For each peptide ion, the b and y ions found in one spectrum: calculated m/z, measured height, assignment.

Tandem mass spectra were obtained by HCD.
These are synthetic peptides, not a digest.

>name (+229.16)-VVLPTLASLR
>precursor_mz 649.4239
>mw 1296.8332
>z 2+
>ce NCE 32
175.119 (390) [y1]
288.203 (40) [y2]
329.239 (720) [b1]
375.235 (20) [y3]
379.232 (20) [y7++]
428.307 (540) [b2]
446.272 (40) [y4]
541.391 (710) [b3]
559.356 (20) [y5]
660.404 (30) [y6]
739.492 (170) [b5]
757.457 (810) [y7]
852.576 (150) [b6]
870.541 (430) [y8]
923.613 (210) [b7]
969.609 (1000) [y9]
1010.645 (180) [b8]
1123.729 (90) [b9]

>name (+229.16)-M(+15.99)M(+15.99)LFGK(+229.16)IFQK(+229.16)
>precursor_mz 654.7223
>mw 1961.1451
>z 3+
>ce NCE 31
376.276 (780) [y1]
377.206 (610) [b1]
504.334 (678) [y2]
524.241 (119) [b2]
561.376 (254) [y5++]
589.887 (848) [y6++]
599.840 (475) [b6++]
637.325 (68) [b3]
651.403 (1000) [y3]
656.382 (508) [b7++]
663.421 (593) [y7++]
719.963 (441) [y8++]
729.916 (254) [b8++]
764.487 (424) [y4]
784.393 (68) [b4]
793.481 (390) [y9++]
1178.766 (68) [y6]

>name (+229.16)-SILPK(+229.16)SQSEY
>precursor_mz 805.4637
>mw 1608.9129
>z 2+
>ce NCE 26
317.202 (150) [b1]
430.286 (320) [b2]
499.344 (140) [b5++]
534.282 (30) [y7++]
542.860 (100) [b6++]
543.370 (700) [b3]
606.889 (300) [b7++]
640.423 (20) [b4]
650.405 (240) [b8++]
714.927 (1000) [b9++]
970.504 (30) [y6]
997.681 (20) [b5]
1067.557 (770) [y7]
1180.641 (240) [y8]
1293.725 (120) [y9]

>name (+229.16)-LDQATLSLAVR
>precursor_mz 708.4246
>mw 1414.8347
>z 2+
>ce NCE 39
175.119 (1000) [y1]
274.187 (88) [y2]
343.254 (368) [b1]
345.224 (88) [y3]
458.281 (965) [b2]
545.341 (88) [y5]
586.340 (263) [b3]
657.377 (298) [b4]
758.425 (298) [b5]
830.509 (175) [y8]
871.509 (193) [b6]
958.541 (842) [b7]
1071.625 (70) [b8]
1073.595 (316) [y10]
1142.662 (193) [b9]
1241.730 (123) [b10]

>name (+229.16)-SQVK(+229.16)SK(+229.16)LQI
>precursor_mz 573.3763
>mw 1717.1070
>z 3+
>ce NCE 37
260.160 (273) [y2]
317.202 (1000) [b1]
445.261 (818) [b2]
451.297 (727) [b4++]
494.813 (273) [b5++]
544.329 (727) [b3]
587.900 (909) [y6++]
637.434 (909) [y7++]
673.442 (273) [b6++]
701.463 (1000) [y8++]
729.984 (364) [b7++]
730.502 (546) [y4]
817.534 (636) [y5]
988.619 (91) [b5]
1174.792 (91) [y6]

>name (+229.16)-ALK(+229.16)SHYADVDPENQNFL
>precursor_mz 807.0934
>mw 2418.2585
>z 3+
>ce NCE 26
279.170 (70) [y2]
393.213 (20) [y3]
498.324 (40) [b5++]
579.855 (50) [b6++]
615.374 (40) [b7++]
672.887 (160) [b8++]
722.422 (160) [b9++]
779.935 (1000) [b10++]
828.461 (20) [b11++]
861.410 (30) [y7]
892.983 (220) [b12++]
950.004 (170) [b13++]
1014.034 (100) [b14++]
1071.055 (80) [b15++]
1558.863 (20) [b10]

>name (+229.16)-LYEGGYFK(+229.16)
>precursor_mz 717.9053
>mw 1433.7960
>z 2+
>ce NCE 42
343.254 (1000) [b1]
376.276 (700) [y1]
506.318 (360) [b2]
523.344 (350) [y2]
635.360 (250) [b3]
686.407 (80) [y3]
692.382 (100) [b4]
743.429 (100) [y4]
749.403 (230) [b5]
800.450 (210) [y5]
912.466 (120) [b6]
929.493 (110) [y6]
1059.535 (40) [b7]
1092.556 (130) [y7]

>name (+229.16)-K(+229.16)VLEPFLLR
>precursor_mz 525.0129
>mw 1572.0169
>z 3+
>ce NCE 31
175.119 (490) [y1]
288.203 (30) [y2]
294.218 (160) [b1++]
323.208 (50) [y5++]
343.752 (230) [b2++]
400.294 (340) [b3++]
401.287 (40) [y3]
464.815 (1000) [b4++]
513.342 (170) [b5++]
548.355 (30) [y4]
586.876 (910) [b6++]
643.418 (990) [b7++]
645.408 (730) [y5]
699.960 (300) [b8++]
774.451 (190) [y6]
799.581 (30) [b3]
887.535 (200) [y7]
928.623 (90) [b4]
986.603 (130) [y8]
1285.828 (30) [b7]

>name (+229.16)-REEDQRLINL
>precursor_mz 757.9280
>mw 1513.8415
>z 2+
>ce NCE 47
132.102 (40) [y1]
246.145 (172) [y2]
386.271 (364) [b1]
444.225 (182) [b5++]
500.775 (40) [y8++]
515.314 (111) [b2]
522.275 (273) [b6++]
578.817 (40) [b7++]
635.359 (50) [b8++]
644.357 (414) [b3]
756.473 (646) [y6]
759.383 (1000) [b4]
871.500 (40) [y7]
887.442 (303) [b5]
1000.542 (61) [y8]
1129.585 (40) [y9]

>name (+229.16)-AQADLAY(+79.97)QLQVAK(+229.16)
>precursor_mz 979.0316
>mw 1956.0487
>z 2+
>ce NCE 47
301.207 (510) [b1]
376.276 (270) [y1]
429.266 (440) [b2]
447.313 (270) [y2]
500.303 (150) [b3]
546.381 (110) [y3]
615.330 (1000) [b4]
674.440 (50) [y4]
728.414 (270) [b5]
787.524 (30) [y5]
799.451 (250) [b6]
1042.481 (60) [b7]
1170.539 (30) [b8]

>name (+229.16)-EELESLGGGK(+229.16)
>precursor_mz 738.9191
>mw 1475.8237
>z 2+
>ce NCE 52
359.213 (1000) [b1]
376.276 (80) [y1]
433.297 (70) [y2]
488.255 (880) [b2]
490.319 (50) [y3]
547.340 (90) [y4]
601.339 (250) [b3]
660.424 (20) [y5]
730.382 (180) [b4]
747.456 (20) [y6]
817.414 (40) [b5]

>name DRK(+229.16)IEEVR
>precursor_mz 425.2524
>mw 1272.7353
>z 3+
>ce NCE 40
175.119 (1000) [y1]
272.135 (50) [b2]
274.187 (680) [y2]
371.742 (80) [b4++]
403.230 (160) [y3]
436.264 (260) [b5++]
500.785 (310) [b6++]
501.811 (330) [y6++]
532.273 (250) [y4]
645.357 (150) [y5]

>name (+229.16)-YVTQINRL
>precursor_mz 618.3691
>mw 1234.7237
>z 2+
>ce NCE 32
132.102 (40) [y1]
288.203 (80) [y2]
393.234 (800) [b1]
402.246 (120) [y3]
492.302 (530) [b2]
515.330 (100) [y4]
552.822 (1000) [b7++]
593.350 (330) [b3]
643.389 (110) [y5]
721.408 (670) [b4]
744.436 (340) [y6]
834.492 (310) [b5]
843.505 (380) [y7]
948.535 (160) [b6]